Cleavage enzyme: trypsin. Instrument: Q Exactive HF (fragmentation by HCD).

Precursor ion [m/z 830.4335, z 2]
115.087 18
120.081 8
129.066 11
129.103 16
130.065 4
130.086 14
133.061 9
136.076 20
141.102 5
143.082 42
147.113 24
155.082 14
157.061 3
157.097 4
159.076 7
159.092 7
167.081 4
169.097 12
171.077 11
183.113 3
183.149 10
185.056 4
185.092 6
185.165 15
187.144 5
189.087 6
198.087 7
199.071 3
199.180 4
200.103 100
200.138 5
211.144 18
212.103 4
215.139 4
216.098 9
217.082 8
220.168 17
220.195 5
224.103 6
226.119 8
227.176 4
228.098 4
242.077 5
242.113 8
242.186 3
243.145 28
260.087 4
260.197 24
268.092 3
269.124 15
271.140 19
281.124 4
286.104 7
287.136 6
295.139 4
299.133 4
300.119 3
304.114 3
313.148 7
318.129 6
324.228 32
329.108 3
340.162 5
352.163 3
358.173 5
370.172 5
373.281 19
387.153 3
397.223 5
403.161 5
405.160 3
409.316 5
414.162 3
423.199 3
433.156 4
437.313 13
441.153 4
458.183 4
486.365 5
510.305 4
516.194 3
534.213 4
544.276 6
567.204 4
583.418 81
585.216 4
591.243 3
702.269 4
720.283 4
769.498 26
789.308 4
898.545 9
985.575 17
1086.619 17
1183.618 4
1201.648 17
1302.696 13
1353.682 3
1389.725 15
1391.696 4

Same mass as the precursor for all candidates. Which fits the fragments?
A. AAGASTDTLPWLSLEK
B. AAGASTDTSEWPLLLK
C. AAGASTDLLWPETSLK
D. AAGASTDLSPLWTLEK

B fits best. Matched fragment ions of the b and y series: 10 for A, 16 for B, 10 for C and 9 for D.

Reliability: 99%
Assignments: [(147.113, "y1"), (260.197, "y2"), (373.281, "y3"), (486.365, "y4"), (583.418, "y5"), (769.498, "y6"), (898.545, "y7"), (985.575, "y8"), (1086.619, "y9"), (1201.648, "y10"), (1302.696, "y11"), (1389.725, "y12"), (143.082, "b2"), (200.103, "b3"), (271.140, "b4"), (358.173, "b5"), (129.103, "y1-H2O"), (130.086, "y1-NH3"), (242.186, "y2-H2O"), (340.162, "b5-H2O"), (115.087, "a2"), (243.145, "a4"), (129.066, "int(AG)"), (159.076, "int(AS)"), (171.077, "int(ST-H2O)"), (183.149, "int(PL-CO)"), (189.087, "int(ST)"), (198.087, "int(GAS-H2O)"), (199.071, "int(TD-H2O)"), (199.180, "int(LL-CO)"), (211.144, "int(PL)"), (216.098, "int(GAS)"), (217.082, "int(TD)"), (227.176, "int(LL)"), (286.104, "int(STD-H2O)"), (287.136, "int(AGAS)"), (300.119, "int(TDT-H2O)"), (304.114, "int(STD)"), (318.129, "int(TDT)"), (324.228, "int(PLL)"), (397.223, "int(WPL)"), (403.161, "int(SEW)"), (405.160, "int(STDT)"), (433.156, "int(DTSE)"), (437.313, "int(PLLL)"), (510.305, "int(WPLL)"), (159.092, "immonium W")]